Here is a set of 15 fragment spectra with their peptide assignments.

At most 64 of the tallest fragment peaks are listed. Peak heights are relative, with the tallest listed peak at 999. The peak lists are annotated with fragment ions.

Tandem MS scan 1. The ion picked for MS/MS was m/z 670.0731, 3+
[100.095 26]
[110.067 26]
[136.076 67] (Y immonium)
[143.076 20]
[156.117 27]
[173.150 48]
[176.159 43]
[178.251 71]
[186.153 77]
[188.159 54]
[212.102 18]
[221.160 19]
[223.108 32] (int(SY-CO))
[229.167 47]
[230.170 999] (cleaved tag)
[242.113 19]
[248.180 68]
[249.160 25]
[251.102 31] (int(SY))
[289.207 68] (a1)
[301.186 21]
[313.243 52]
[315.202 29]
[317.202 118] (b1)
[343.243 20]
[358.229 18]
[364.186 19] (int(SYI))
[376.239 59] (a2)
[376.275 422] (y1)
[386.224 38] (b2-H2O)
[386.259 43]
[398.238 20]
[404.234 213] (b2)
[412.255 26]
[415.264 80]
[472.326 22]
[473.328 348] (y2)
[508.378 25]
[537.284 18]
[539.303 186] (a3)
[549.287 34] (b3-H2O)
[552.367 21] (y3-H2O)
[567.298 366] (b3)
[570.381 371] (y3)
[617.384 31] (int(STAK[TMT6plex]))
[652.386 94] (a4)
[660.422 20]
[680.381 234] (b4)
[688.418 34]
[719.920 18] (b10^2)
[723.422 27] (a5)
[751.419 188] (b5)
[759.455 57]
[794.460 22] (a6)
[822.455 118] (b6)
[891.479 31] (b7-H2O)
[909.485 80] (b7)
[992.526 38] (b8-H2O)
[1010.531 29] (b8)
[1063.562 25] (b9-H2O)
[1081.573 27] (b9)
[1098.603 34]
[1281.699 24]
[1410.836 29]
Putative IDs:
  [TMT6plex]-SSYIAASTAK[TMT6plex]PPK[TMT6plex] | very high, 99%
Monoisotopic mass: 2007.1973 Da

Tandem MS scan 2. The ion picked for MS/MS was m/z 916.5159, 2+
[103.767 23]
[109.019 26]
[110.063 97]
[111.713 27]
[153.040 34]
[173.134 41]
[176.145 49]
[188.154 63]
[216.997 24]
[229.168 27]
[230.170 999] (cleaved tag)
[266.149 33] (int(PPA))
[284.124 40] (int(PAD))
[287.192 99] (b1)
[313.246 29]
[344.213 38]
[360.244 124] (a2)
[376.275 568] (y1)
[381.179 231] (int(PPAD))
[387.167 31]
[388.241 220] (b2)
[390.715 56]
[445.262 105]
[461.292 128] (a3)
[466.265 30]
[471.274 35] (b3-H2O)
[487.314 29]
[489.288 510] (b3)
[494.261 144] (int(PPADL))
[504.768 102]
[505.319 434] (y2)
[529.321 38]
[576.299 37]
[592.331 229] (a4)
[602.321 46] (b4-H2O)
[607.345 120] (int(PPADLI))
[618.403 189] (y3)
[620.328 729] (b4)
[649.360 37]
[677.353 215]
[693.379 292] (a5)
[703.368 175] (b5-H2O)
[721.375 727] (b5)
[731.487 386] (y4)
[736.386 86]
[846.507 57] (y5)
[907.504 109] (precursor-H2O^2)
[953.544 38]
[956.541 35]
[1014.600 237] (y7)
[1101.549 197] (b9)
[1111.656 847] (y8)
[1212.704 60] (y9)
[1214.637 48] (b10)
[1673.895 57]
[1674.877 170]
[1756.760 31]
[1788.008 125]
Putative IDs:
  [TMT6plex]-GTTMTPPADLIEK[TMT6plex] | very high, 99%
Monoisotopic mass: 1831.0167 Da

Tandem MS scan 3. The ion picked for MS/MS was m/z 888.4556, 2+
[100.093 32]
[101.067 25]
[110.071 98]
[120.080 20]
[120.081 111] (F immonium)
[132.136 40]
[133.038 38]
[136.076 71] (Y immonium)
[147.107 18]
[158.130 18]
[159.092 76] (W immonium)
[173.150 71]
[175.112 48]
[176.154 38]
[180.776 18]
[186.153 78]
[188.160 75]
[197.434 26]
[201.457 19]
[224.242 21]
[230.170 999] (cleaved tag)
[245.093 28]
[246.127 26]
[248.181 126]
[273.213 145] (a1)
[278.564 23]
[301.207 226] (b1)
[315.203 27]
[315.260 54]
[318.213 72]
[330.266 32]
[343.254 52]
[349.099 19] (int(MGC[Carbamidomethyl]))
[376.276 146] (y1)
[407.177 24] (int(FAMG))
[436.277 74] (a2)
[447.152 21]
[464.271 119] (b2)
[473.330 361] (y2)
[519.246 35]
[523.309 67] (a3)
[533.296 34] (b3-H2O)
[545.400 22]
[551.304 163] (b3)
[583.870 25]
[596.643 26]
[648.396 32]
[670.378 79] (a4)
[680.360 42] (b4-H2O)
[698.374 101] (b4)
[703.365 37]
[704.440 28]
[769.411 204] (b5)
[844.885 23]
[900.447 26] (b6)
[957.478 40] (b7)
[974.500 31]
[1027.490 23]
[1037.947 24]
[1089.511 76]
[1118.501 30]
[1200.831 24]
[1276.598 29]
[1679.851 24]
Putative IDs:
  [TMT6plex]-AYSFAMGC[Carbamidomethyl]WPK[TMT6plex] | very high, 99%
Monoisotopic mass: 1774.8941 Da

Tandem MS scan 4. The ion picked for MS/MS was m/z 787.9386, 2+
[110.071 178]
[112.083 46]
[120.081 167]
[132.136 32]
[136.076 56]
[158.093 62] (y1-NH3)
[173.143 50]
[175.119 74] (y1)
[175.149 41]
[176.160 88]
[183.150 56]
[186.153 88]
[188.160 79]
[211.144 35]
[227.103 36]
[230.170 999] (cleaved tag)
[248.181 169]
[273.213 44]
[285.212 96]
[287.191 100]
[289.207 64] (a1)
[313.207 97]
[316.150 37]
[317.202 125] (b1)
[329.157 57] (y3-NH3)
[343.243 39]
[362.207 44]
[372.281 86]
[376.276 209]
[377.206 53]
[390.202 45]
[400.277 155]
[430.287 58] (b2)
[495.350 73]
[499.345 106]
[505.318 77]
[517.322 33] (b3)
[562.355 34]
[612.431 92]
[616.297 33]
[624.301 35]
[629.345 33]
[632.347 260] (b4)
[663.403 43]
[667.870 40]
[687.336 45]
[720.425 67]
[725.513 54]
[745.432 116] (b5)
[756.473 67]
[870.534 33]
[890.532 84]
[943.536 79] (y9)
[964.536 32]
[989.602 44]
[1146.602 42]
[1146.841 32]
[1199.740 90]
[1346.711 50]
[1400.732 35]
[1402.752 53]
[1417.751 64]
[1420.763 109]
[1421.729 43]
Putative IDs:
  [TMT6plex]-SISDLIGSLNNGR | very high, 99%
Monoisotopic mass: 1573.8627 Da

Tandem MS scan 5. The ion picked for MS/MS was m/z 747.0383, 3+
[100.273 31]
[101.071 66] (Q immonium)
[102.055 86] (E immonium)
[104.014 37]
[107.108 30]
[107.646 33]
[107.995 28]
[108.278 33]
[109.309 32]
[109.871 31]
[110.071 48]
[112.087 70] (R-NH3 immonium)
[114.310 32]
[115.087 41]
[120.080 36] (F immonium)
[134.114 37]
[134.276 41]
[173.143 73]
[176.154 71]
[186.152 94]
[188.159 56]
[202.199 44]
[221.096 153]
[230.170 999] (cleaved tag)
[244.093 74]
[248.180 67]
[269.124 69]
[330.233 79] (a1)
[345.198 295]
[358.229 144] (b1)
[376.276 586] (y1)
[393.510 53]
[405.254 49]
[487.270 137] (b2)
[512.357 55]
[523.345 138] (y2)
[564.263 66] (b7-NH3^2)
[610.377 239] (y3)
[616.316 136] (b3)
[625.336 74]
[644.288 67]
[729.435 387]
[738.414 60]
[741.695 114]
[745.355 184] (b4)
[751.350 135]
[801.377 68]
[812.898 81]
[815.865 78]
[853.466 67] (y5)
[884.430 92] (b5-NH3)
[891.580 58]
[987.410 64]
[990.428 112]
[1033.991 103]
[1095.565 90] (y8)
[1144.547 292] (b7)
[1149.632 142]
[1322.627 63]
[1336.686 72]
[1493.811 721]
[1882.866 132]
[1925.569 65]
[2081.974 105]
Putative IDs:
  [TMT6plex]-QEEERQDGGQNESFK[TMT6plex] | very high, 99%
Monoisotopic mass: 2238.0918 Da

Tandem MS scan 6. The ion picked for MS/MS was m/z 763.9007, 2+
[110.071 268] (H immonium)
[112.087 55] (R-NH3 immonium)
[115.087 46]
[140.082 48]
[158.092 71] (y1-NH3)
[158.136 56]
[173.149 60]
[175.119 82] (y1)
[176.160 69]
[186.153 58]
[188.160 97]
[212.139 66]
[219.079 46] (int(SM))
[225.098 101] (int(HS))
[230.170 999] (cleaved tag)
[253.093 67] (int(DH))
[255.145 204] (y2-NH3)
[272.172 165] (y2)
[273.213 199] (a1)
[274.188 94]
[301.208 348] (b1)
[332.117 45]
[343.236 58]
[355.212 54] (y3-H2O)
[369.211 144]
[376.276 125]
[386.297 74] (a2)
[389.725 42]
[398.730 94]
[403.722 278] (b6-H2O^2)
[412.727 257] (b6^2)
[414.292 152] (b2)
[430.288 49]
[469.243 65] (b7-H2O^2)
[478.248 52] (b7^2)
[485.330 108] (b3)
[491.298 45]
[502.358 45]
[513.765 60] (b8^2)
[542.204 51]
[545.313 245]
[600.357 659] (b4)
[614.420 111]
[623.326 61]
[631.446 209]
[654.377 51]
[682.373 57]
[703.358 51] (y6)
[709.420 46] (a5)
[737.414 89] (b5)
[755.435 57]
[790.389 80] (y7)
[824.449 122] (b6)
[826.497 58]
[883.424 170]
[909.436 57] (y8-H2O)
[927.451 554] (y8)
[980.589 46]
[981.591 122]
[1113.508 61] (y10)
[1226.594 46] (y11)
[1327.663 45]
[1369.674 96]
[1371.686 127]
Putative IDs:
  [TMT6plex]-ALADHSMAQTPR | very high, 99%
Monoisotopic mass: 1525.7874 Da

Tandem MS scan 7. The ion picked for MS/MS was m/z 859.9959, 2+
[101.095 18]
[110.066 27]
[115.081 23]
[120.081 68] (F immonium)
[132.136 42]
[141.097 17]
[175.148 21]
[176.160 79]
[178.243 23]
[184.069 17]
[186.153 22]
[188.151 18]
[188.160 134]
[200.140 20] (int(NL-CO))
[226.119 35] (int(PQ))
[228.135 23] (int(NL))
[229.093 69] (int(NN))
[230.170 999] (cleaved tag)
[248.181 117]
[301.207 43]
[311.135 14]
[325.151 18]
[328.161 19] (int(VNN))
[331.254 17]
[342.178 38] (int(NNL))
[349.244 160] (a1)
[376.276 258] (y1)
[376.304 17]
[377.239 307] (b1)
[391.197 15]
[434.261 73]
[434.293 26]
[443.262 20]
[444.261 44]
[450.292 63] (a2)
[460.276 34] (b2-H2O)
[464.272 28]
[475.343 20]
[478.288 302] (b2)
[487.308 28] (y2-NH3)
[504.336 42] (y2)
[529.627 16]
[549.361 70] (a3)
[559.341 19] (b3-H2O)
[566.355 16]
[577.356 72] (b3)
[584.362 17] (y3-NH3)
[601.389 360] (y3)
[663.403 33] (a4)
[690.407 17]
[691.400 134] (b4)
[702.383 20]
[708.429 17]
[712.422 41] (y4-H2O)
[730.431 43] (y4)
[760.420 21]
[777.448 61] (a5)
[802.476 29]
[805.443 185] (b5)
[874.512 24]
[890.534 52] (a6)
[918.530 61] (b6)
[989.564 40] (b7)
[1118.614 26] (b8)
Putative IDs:
  [TMT6plex]-FTVNNLAEPQK[TMT6plex] | very high, 99%
Monoisotopic mass: 1717.9769 Da

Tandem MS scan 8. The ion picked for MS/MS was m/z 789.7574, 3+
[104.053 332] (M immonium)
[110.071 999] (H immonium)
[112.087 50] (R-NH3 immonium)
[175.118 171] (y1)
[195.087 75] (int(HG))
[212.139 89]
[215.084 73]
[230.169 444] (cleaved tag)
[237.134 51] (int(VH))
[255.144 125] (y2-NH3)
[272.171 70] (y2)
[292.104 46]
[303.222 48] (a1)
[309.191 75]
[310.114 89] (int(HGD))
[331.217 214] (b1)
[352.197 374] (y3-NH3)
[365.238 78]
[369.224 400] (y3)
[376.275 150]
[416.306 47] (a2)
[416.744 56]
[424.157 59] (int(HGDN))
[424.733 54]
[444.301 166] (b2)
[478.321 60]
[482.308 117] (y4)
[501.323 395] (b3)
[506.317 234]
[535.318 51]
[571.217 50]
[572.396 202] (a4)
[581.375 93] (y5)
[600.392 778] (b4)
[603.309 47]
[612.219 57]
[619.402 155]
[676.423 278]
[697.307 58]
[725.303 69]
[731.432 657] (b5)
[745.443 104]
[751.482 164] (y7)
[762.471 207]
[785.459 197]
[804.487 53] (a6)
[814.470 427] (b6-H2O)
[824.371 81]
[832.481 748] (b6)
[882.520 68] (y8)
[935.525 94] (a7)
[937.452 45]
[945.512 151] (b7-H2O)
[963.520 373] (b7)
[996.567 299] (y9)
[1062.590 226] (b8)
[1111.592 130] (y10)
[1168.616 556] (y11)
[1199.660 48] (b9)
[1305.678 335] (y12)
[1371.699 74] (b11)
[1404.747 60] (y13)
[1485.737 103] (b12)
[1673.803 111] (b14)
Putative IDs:
  [TMT6plex]-TIGVMTMVHGDNMGLVLPPR | very high, 99%
Monoisotopic mass: 2366.2476 Da

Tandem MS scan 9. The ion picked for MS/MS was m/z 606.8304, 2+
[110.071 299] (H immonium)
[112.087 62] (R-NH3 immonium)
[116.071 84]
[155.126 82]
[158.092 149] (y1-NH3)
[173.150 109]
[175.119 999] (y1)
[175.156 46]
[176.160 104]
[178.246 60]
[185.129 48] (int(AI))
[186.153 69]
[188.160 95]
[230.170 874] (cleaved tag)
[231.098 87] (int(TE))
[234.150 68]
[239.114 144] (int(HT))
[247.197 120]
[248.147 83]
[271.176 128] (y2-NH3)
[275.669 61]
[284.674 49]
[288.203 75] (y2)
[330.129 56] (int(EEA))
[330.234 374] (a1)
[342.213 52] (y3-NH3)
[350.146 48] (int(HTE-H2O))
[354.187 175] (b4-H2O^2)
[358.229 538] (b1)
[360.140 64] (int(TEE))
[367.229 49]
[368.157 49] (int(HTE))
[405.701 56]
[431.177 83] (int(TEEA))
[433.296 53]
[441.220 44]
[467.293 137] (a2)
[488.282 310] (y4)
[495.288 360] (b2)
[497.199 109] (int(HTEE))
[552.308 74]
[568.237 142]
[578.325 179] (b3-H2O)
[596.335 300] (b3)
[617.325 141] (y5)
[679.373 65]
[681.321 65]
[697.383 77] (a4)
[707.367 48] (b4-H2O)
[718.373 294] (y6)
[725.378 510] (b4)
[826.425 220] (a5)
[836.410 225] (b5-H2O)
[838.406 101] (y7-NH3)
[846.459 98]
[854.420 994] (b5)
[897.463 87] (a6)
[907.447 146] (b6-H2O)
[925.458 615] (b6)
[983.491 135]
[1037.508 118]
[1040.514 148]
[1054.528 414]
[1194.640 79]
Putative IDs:
  [TMT6plex]-QHTEEAIR | very high, 99%
Monoisotopic mass: 1211.6461 Da

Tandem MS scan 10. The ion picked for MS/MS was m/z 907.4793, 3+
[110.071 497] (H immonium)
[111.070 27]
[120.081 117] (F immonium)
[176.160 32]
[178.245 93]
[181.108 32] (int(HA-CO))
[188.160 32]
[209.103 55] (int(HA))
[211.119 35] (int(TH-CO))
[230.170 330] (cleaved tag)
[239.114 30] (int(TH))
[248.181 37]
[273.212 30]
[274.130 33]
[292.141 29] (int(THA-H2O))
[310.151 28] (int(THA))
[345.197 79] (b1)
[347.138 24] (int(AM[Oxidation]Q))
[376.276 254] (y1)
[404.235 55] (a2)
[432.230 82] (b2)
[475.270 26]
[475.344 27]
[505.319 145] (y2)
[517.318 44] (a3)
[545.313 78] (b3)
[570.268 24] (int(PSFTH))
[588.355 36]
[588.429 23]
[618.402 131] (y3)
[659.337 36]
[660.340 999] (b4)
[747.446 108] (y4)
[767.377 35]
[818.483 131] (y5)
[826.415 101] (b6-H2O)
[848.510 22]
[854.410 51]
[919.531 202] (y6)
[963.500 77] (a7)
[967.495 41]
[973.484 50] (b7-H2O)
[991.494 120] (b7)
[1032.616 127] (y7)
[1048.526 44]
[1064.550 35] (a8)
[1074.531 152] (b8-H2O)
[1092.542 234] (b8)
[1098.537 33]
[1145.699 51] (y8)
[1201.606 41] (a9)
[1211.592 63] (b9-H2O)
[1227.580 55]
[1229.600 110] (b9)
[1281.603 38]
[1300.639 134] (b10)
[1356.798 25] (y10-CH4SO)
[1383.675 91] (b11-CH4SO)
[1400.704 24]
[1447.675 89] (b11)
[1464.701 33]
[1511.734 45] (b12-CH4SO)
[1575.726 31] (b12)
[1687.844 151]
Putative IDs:
  [TMT6plex]-DSLDPSFTHAM[Oxidation]QLLTAEIEK[TMT6plex] | very high, 99%
Monoisotopic mass: 2719.4144 Da

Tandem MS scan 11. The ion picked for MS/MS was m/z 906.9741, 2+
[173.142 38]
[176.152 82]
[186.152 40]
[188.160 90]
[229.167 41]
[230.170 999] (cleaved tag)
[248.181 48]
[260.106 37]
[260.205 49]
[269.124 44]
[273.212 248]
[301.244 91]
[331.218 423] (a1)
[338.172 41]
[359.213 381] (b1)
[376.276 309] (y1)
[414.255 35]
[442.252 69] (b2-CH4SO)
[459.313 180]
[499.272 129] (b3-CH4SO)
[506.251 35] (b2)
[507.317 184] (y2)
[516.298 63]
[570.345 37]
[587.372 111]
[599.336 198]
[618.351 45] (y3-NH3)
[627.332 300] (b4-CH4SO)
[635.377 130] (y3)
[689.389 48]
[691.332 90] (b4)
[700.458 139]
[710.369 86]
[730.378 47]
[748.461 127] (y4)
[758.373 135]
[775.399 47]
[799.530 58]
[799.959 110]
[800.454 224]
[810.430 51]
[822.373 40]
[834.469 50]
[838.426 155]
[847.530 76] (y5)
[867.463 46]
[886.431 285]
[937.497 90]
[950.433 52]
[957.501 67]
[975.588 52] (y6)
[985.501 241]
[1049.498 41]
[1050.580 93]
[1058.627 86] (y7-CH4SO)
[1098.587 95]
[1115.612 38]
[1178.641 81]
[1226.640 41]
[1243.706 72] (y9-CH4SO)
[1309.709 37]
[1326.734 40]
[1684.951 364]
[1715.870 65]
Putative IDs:
  [TMT6plex]-EM[Oxidation]GQM[Oxidation]QVLQMK[TMT6plex] | very high, 99%
Monoisotopic mass: 1811.9349 Da

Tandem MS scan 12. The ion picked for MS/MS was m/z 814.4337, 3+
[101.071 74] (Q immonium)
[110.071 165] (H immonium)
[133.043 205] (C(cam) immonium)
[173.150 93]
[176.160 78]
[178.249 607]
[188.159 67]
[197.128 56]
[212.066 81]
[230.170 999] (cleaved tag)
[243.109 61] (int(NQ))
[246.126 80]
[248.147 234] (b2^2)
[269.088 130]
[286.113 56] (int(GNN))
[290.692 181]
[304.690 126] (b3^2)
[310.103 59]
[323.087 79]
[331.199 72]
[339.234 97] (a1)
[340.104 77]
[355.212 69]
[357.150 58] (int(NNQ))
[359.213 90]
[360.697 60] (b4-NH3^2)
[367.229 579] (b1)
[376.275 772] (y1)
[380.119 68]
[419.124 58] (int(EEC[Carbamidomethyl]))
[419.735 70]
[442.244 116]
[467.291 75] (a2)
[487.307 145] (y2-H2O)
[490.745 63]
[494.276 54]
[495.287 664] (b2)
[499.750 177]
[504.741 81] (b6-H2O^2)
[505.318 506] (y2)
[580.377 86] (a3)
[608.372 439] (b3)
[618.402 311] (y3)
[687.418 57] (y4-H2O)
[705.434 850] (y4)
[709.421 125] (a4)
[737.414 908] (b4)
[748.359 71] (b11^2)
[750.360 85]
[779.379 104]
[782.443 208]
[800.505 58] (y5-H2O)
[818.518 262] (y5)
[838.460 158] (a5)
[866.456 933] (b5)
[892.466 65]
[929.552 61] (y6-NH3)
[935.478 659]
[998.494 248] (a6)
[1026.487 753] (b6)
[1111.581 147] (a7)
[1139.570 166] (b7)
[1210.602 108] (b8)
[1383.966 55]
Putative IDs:
  [TMT6plex]-HQLEEC[Carbamidomethyl]LAGNNQLSLEK[TMT6plex] | very high, 99%
Monoisotopic mass: 2440.2786 Da

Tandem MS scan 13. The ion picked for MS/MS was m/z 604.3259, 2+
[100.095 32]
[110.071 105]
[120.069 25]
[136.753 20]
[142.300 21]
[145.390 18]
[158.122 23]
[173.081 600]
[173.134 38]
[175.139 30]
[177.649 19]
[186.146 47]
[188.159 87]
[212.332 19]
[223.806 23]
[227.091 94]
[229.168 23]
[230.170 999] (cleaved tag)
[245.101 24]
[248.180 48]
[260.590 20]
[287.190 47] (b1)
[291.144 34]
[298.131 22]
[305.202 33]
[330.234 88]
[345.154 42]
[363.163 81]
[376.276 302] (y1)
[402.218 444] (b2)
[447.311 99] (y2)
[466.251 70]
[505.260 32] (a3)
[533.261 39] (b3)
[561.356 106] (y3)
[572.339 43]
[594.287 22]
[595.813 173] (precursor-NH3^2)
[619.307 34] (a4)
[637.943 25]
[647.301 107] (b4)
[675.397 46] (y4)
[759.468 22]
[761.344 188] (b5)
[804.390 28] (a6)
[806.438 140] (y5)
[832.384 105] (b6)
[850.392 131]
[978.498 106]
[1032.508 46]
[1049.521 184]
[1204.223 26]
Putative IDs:
  [TMT6plex]-GDMNNAK[TMT6plex] | very high, 99%
Monoisotopic mass: 1206.6433 Da

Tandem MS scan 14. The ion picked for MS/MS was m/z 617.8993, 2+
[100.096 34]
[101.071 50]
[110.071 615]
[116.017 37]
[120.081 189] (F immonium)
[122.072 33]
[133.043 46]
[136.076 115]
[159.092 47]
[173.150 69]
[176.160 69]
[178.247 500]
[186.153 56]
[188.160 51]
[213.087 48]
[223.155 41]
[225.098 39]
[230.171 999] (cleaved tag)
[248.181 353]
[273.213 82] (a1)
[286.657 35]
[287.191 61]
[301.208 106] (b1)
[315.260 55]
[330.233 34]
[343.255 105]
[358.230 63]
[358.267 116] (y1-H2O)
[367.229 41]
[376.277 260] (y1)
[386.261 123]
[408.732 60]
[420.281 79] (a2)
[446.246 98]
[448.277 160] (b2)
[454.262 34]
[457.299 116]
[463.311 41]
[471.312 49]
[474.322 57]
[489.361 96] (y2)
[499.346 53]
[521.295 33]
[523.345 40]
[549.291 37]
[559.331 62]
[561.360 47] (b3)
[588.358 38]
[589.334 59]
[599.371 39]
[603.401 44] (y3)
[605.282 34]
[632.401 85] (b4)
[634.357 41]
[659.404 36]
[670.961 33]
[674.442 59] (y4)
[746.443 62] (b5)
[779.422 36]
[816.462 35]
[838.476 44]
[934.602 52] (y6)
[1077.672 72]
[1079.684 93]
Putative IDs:
  [TMT6plex]-AFIANLK[TMT6plex] | very high, 99%
Monoisotopic mass: 1233.7851 Da

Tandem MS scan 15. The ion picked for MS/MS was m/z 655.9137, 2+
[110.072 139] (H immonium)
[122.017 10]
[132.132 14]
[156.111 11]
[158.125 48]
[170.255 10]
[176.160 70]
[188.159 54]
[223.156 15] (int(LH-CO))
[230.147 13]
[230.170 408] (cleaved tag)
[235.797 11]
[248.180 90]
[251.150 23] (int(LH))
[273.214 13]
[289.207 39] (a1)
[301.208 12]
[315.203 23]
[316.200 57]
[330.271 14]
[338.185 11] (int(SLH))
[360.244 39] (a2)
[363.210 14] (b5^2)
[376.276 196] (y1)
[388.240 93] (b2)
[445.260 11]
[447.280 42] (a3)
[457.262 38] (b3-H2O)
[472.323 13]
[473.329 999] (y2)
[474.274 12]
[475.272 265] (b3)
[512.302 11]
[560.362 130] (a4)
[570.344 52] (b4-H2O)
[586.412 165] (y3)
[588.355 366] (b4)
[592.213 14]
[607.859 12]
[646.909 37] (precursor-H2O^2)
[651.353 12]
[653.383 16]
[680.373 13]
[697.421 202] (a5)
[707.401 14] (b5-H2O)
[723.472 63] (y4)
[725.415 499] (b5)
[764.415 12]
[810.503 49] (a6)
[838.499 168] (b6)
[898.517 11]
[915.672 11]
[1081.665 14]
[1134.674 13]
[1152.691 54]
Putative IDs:
  [TMT6plex]-SASLHLPK[TMT6plex] | very high, 99%
Monoisotopic mass: 1309.8124 Da

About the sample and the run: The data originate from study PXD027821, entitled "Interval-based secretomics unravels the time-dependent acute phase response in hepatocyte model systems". In terms of species, the sample is from Homo sapiens. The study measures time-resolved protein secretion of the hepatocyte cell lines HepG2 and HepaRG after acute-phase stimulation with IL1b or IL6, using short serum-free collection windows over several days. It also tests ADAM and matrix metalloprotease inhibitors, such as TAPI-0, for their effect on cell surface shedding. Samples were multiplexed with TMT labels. Proteins were digested with trypsin. MS instrument: Q Exactive.